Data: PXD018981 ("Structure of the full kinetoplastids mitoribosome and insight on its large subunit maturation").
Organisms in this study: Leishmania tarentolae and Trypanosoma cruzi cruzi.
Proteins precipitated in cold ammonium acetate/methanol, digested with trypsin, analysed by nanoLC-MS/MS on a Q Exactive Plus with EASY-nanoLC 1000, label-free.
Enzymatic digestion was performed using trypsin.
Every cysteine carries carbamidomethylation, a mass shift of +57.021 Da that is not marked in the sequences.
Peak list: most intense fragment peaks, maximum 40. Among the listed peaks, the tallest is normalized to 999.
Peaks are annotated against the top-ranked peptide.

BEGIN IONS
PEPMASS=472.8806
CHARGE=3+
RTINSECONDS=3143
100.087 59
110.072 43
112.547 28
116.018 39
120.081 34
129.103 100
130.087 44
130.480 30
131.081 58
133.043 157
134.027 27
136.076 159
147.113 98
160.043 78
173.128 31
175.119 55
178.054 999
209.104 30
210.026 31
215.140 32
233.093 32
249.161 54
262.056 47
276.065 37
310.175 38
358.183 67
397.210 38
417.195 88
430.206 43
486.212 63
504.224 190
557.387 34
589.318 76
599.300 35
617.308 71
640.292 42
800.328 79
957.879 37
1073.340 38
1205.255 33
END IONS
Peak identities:
m/z 147.113: y1
m/z 310.175: y2
m/z 397.210: y3
m/z 640.292: y5
m/z 800.328: y6
m/z 417.195: b3
m/z 504.224: b4
m/z 617.308: b5
m/z 129.103: y1-H2O
m/z 130.087: y1-NH3
m/z 486.212: b4-H2O
m/z 599.300: b5-H2O
m/z 589.318: a5
m/z 133.043: immonium C(cam)
m/z 136.076: immonium Y
Sequence: RMESLCDQSYK, probability 99%
Matched intensity: 39%; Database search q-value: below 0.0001